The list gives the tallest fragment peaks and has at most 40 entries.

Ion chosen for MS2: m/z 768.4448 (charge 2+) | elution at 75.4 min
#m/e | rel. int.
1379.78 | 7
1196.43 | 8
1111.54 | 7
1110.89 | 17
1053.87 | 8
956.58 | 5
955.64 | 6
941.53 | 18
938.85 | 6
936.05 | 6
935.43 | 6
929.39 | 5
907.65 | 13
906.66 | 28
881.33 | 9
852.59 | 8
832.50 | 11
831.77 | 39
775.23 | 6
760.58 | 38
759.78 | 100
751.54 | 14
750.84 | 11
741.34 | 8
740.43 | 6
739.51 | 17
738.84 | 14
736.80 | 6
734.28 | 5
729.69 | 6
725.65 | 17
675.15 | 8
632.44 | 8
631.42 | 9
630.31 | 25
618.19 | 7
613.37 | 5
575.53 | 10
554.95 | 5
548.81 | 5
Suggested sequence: RPFNDVLLHGLVR, probability 99%
Formula: C70H114N22O17 | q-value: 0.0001 | Neutral mass: 1534.875 Da
Fragment matches:
759.78 → precursor-H2O++
906.66 → y8
630.31 → b5
907.65 → y8 13C
575.53 → b10++
631.42 → b5 13C
1379.78 → y12
955.64 → b8
613.37 → b5-NH3

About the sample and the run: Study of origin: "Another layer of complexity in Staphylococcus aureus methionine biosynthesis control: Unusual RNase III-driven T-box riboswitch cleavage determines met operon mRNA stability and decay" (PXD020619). Source species: Staphylococcus aureus subsp. aureus str. Newman. The sample: strain: Newman; material: cells; medium: chemically defined medium without methionine; treatment: methionine addition after methionine deprivation; dose: 10 mM methionine; time: 240 min after methionine addition; method: Orbitrap Elite, label-free. The proteins were cleaved with trypsin. For these spectra the fragmentation method was CID. Fragment m/z values are accurate only to about 0.5.